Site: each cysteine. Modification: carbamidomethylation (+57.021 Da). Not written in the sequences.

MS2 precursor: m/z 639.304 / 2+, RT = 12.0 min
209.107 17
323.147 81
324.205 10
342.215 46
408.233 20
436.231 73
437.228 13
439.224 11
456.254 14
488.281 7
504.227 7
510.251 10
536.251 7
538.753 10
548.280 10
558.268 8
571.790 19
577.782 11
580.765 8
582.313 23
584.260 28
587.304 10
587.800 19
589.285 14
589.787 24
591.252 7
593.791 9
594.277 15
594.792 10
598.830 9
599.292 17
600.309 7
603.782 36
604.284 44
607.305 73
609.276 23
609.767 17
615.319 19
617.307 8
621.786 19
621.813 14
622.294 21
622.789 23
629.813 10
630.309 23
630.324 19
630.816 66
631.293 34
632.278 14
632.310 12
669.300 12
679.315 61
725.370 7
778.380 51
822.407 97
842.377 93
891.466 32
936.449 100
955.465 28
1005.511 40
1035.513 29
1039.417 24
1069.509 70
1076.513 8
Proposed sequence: AHNIYGTQM(+15.99)AR (99%)
Molecular formula: C53H84N18O17S | Share of listed intensity explained: 49% | Cleavages seen: 6 of 10
Fragment ions:
209.107 17 b2
323.147 81 b3
324.205 10 n/a
342.215 46 n/a
408.233 20 a4
436.231 73 b4
437.228 13 n/a
439.224 11 n/a
456.254 14 n/a
488.281 7 n/a
504.227 7 y4-NH3
510.251 10 n/a
536.251 7 n/a
538.753 10 n/a
548.280 10 n/a
558.268 8 n/a
571.790 19 y10-CH4SO++
577.782 11 n/a
580.765 8 n/a
582.313 23 n/a
584.260 28 n/a
587.304 10 n/a
587.800 19 n/a
589.285 14 n/a
589.787 24 n/a
591.252 7 n/a
593.791 9 n/a
594.277 15 n/a
594.792 10 y10-H2O++
598.830 9 n/a
599.292 17 b5
600.309 7 n/a
603.782 36 y10++
604.284 44 y5-H2O
607.305 73 prec-CH4SO++
609.276 23 n/a
609.767 17 n/a
615.319 19 y6-CH4SO
617.307 8 n/a
621.786 19 n/a
621.813 14 n/a
622.294 21 y5
622.789 23 n/a
629.813 10 n/a
630.309 23 prec-H2O++
630.324 19 n/a
630.816 66 n/a
631.293 34 n/a
632.278 14 n/a
632.310 12 n/a
669.300 12 n/a
679.315 61 y6
725.370 7 n/a
778.380 51 y7-CH4SO
822.407 97 n/a
842.377 93 y7
891.466 32 y8-CH4SO
936.449 100 n/a
955.465 28 y8
1005.511 40 y9-CH4SO
1035.513 29 n/a
1039.417 24 n/a
1069.509 70 y9
1076.513 8 n/a

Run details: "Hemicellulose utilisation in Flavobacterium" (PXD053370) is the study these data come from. The analysed material came from Flavobacterium sp. F52. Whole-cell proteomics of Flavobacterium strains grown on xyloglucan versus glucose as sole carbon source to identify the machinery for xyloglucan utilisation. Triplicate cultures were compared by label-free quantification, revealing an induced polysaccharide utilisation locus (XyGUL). Recorded for this sample: material: whole cells; medium: minimal A medium with glucose. Enzyme used for proteolysis: trypsin. Instrument used: Orbitrap Fusion.